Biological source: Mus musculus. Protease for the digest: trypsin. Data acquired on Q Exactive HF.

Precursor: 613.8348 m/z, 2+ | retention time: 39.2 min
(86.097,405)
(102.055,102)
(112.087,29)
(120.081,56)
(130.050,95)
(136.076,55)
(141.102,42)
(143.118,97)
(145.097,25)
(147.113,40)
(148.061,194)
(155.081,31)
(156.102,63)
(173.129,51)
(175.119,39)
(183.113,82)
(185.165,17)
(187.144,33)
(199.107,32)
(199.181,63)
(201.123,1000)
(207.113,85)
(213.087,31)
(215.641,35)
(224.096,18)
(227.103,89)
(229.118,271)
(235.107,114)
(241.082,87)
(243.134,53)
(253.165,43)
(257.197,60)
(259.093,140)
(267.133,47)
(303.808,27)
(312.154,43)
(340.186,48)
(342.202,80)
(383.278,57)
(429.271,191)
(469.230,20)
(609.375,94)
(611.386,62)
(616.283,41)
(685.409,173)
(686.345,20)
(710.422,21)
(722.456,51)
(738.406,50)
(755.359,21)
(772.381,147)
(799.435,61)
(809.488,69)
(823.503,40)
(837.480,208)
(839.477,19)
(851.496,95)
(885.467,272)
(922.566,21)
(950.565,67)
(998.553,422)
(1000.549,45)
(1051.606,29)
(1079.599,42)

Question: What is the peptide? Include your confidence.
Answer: DILLRPELEE (99%)

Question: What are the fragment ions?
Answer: {"148.061": "y_1", "616.283": "y_5", "772.381": "y_6", "885.467": "y_7", "998.553": "y_8", "229.118": "b_2", "342.202": "b_3", "611.386": "b_5", "837.480": "b_7", "950.565": "b_8", "1079.599": "b_9", "130.050": "y_1-18", "259.093": "y_2-18", "755.359": "y_6-17", "201.123": "a_2", "809.488": "a_7", "922.566": "a_8", "1051.606": "a_9", "199.107": "internal PE-28", "227.103": "internal PE", "243.134": "internal EL", "340.186": "internal PEL", "383.278": "internal LLR", "469.230": "internal PELE", "86.097": "imm(L/I)", "102.055": "imm(E)", "112.087": "imm(R-17)"}

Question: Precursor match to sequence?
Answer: Using the theoretical m/z of 613.8350, one obtains an error of -0.3 ppm.

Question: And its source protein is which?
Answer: NADH-cytochrome b5 reductase 3 (Cyb5r3, Q9DCN2), residues 215 to 224.

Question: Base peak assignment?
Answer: Peak at m/z 201.123, assigned a_2: the first 2 residues (DI), charge 1+, minus CO.